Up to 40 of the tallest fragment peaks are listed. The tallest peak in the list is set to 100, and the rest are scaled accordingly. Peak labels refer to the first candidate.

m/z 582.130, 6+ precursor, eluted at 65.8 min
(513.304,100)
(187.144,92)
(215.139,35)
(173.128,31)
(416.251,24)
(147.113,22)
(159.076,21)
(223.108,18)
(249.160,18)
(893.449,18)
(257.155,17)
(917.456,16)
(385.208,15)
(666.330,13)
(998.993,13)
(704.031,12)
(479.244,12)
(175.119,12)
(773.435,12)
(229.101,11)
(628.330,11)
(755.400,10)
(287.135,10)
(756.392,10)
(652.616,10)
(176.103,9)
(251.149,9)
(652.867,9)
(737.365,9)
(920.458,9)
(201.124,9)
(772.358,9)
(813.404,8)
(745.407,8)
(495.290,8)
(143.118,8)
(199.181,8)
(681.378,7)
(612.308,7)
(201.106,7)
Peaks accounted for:
y1: 147.113
b2: 159.076
y2-NH3: 201.124
y5²⁺: 257.155
b3: 287.135
y4: 416.251
int PMIH: 479.244
y5-H2O: 495.290
y5: 513.304
y6: 628.330
y17-H2O²⁺: 893.449
Top hit: TGQPMIHIYLDKETGKPKGDATVSYEDPPTAK - 0.60
Measured neutral mass: 3486.736 Da

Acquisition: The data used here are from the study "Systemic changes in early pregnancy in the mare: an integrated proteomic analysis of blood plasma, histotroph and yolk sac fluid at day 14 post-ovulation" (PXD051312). Source organism: Equus caballus. The study examines systemic proteome changes in early equine pregnancy by comparing blood plasma from pregnant and non-pregnant Thoroughbred mares at day 14 after ovulation. Plasma results were aligned with proteomes of uterine fluid (histotroph) and conceptus yolk sac fluid from 14-day pregnant mares. Protease for the digest: trypsin. Ions fragmented via HCD.